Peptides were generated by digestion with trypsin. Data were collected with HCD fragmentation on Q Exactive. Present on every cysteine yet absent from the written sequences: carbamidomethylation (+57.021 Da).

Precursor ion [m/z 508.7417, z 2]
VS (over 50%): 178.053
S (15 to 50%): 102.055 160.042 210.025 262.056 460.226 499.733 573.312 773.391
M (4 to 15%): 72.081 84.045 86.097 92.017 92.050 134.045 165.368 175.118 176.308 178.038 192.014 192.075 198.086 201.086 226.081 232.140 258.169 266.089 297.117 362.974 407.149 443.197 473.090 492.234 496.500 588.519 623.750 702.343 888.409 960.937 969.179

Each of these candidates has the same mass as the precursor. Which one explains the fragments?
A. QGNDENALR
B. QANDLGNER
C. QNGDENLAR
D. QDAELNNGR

Selected: D, QDAELNNGR. b and y ions matched: 2 for A, 2 for B, 2 for C and 7 for D.

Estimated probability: 99%
Fragment annotation: 175.118 is y1; 232.140 is y2; 460.226 is y4; 573.312 is y5; 702.343 is y6; 773.391 is y7; 888.409 is y8; 443.197 is y4-NH3; 226.081 is b2-H2O; 297.117 is b3-H2O; 499.733 is p-H2O²⁺; 84.045 is immonium E-H2O; 86.097 is immonium L/I; 102.055 is immonium E